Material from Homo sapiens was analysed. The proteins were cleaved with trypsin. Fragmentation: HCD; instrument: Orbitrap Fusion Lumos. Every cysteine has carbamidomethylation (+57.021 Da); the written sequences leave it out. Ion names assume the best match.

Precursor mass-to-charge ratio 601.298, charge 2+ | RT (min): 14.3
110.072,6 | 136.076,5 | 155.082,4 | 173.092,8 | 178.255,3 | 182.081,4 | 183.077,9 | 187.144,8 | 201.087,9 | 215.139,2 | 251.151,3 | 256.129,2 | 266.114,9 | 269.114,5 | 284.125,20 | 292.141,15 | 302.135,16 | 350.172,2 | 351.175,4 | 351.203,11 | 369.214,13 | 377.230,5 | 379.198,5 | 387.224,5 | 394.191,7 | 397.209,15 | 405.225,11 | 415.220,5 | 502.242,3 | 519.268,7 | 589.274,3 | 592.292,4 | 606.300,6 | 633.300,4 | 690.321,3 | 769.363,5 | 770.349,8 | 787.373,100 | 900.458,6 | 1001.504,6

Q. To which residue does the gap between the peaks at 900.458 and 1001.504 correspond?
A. The peaks are 101.046 apart, matching threonine (T) with residue mass 101.048.

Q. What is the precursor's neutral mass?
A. Neutral mass: 1200.581 Da; formula: (m/z − 1.00728) × 2.

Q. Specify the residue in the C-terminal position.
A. That is tyrosine (Y).

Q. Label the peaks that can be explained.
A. imm. H at 110.072, imm. Y at 136.076, int(PG) at 155.082, a2 at 173.092, y1 at 182.081, b2-H2O at 183.077, int(TI-CO) at 187.144, b2 at 201.087, int(TI) at 215.139, int(HL) at 251.151, y2 at 269.114, b3-H2O at 284.125, int(PGH) at 292.141, b3 at 302.135, int(TIPG) at 369.214, a4 at 387.224, y7^2+ at 394.191, b4-H2O at 397.209, int(IPGH) at 405.225, b4 at 415.220, b10-NH3^2+ at 502.242, int(PGHLN) at 519.268, p-H2O^2+ at 592.292, int(PGHLNS) at 606.300, y5 at 633.300, y6 at 690.321, y7-H2O at 769.363, y7-NH3 at 770.349, y7 at 787.373, y8 at 900.458, y9 at 1001.504

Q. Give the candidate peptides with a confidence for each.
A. EATIPGHLNSY
Conf.: 99%
Other contenders: -

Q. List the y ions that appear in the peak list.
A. y1, y2, y5, y6, y7, y8 and y9.

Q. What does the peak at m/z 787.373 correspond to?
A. At m/z 787.373: y7, corresponding to the last 7 residues (PGHLNSY), charge 1+.

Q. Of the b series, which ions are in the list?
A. b2, b3 and b4.

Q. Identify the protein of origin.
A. Fibronectin (FN1, P02751), residues 656 to 666.